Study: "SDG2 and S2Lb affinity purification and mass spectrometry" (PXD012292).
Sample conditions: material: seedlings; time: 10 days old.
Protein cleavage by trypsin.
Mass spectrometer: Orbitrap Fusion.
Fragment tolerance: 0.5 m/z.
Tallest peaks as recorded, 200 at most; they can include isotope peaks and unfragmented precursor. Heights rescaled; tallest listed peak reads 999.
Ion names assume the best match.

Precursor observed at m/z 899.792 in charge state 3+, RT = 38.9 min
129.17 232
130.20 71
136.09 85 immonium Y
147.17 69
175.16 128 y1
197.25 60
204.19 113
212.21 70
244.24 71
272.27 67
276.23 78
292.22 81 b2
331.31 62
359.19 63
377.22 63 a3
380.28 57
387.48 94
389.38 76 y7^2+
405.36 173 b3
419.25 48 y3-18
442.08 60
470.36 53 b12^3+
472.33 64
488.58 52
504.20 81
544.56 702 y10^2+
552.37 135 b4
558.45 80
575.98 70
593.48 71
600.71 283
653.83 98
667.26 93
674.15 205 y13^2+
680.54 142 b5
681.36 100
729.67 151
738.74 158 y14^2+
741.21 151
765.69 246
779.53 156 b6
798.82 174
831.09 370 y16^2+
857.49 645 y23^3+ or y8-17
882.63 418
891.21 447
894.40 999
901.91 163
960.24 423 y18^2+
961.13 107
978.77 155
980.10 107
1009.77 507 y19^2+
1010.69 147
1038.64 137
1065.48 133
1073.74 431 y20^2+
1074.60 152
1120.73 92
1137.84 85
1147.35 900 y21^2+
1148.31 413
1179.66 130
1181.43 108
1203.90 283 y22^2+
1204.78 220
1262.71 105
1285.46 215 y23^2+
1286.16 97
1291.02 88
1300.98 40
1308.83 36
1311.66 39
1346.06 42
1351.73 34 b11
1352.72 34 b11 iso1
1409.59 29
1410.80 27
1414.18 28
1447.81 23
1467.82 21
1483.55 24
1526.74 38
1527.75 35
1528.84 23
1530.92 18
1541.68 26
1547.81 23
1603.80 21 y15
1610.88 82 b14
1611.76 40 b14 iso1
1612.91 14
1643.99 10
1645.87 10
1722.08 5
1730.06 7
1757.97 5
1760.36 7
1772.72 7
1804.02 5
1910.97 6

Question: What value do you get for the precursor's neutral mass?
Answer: It is 2696.354 Da, since (m/z − 1.00728) × 3 gives that value.

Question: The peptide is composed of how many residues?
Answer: 24 residues in total.

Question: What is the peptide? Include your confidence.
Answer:
1. KYIFQVEEGKEGSDGRPSVGPVYR: very strong

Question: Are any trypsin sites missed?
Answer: Yes, 2: after K1 and K10.